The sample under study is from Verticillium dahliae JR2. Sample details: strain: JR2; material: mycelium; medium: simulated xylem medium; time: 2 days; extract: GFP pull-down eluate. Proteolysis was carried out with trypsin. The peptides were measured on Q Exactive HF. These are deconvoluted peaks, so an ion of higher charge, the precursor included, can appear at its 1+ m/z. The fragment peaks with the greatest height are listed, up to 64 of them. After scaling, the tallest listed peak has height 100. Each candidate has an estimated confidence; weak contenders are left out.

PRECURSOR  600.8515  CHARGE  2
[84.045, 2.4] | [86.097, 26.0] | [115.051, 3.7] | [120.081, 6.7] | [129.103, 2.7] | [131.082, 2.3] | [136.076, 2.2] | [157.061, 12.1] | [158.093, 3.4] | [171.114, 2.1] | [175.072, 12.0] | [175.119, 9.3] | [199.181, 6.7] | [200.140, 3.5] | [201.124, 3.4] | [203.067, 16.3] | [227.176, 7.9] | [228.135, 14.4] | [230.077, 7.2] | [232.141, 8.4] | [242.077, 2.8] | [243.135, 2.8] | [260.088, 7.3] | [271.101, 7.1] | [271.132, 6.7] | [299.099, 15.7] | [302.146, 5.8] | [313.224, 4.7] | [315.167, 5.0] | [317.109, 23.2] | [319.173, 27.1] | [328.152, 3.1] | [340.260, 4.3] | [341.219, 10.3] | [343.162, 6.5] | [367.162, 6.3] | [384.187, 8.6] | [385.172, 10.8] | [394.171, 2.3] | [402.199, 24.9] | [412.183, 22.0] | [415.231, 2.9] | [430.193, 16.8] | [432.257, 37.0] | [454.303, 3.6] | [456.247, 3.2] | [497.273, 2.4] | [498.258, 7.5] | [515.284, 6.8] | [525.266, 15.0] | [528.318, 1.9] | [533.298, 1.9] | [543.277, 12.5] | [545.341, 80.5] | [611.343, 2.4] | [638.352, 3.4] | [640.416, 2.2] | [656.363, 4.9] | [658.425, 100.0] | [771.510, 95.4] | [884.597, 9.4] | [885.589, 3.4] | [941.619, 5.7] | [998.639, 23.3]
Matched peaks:
175.119,y1
232.141,y2
319.173,y3
432.257,y4
545.341,y5
658.425,y6
771.510,y7
884.597,y8
941.619,y9
998.639,y10
203.067,b2
260.088,b3
317.109,b4
430.193,b5
543.277,b6
656.363,b7
158.093,y1-NH3
302.146,y3-NH3
415.231,y4-NH3
528.318,y5-NH3
640.416,y6-H2O
242.077,b3-H2O
299.099,b4-H2O
412.183,b5-H2O
525.266,b6-H2O
638.352,b7-H2O
175.072,a2
402.199,a5
515.284,a6
115.051,internal GG
171.114,internal GL
199.181,internal LL-CO
201.124,internal LS
227.176,internal LL
228.135,internal GGL
230.077,internal DGG
340.260,internal LLI
341.219,internal GGLL
343.162,internal DGGL
86.097,Imm-L/I
Call: SDGGLLILLSGR, confident
Formula: C52H93N15O17; Calculated mass: 1199.6874 Da; Share of listed intensity explained: 86%; Termini: one end was not made by the enzyme; Order not fixed by the main ion series: S1-D2